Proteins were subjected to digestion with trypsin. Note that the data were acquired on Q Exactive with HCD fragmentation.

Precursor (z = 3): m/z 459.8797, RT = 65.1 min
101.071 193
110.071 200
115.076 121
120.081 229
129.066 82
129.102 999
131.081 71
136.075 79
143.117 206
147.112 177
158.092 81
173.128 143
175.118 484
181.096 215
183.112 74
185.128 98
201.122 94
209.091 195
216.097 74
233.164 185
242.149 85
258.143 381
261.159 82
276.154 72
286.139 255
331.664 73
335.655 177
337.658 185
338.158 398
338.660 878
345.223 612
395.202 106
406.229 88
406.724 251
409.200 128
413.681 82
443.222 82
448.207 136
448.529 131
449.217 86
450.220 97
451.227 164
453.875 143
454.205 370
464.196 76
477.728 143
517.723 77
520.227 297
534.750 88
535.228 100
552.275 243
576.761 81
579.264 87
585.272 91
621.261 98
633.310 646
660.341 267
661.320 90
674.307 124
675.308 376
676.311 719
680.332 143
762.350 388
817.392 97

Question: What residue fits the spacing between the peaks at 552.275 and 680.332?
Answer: The interval measures 128.057 and matches glutamine (Q), residue mass 128.059.

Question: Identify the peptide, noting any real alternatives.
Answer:
1. (pyro)-QPTNHHQTFER: very high

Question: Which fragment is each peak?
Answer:
- imm(Q), 101.071
- imm(H), 110.071
- imm(F), 120.081
- y1-NH3, 158.092
- y1, 175.118
- a2, 181.096
- b2, 209.091
- y5-H2O++, 331.664
- y6++, 409.200
- b7++, 413.681
- y3, 451.227
- p-H2O+++, 453.875
- p-NH3+++, 454.205
- y7++, 477.728
- y8++, 534.750
- y4, 552.275
- y9-NH3++, 576.761
- y9++, 585.272
- y5, 680.332
- y6, 817.392

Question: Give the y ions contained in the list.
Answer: y1, y3, y4, y5, y6, y7, y8 and y9.

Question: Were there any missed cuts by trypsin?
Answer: None present.

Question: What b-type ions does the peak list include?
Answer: b2 and b7.